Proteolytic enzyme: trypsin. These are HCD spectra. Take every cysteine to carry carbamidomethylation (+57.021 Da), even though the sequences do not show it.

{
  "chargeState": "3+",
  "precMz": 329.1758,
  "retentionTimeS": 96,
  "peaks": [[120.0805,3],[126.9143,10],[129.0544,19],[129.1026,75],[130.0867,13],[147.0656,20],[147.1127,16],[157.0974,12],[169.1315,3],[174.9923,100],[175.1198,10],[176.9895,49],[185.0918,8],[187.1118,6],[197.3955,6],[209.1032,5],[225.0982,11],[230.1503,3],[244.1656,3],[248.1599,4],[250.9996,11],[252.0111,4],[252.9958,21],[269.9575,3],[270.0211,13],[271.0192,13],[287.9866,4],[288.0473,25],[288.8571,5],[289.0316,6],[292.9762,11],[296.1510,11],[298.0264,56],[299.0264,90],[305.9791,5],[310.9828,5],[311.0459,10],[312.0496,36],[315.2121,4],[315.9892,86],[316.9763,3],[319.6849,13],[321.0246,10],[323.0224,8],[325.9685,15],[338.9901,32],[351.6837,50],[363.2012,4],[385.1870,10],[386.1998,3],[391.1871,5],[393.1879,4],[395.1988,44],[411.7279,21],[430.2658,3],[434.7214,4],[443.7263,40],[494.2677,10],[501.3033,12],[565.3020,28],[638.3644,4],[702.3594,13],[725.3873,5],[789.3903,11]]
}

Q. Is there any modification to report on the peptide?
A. Yes. Modification(s): oxidation on M7.

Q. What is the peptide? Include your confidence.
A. VPSHAVM(ox)TK
Est. probability: 99%

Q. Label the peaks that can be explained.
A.
129.1026  y1-H2O+
351.6837  y6++
395.1988  y3+
443.7263  y8++
565.3020  y5+
411.7279  y8-CH4SO++
147.1127  y1+
702.3594  y6+
319.6849  y6-CH4SO++
130.0867  y1-NH3+
501.3033  y5-CH4SO+
296.1510  y8+++
789.3903  y7+
494.2677  y4+
434.7214  y8-H2O++
393.1879  int PSHA
248.1599  y2+
638.3644  y6-CH4SO+
430.2658  y4-CH4SO+
169.1315  a2+
230.1503  y2-H2O+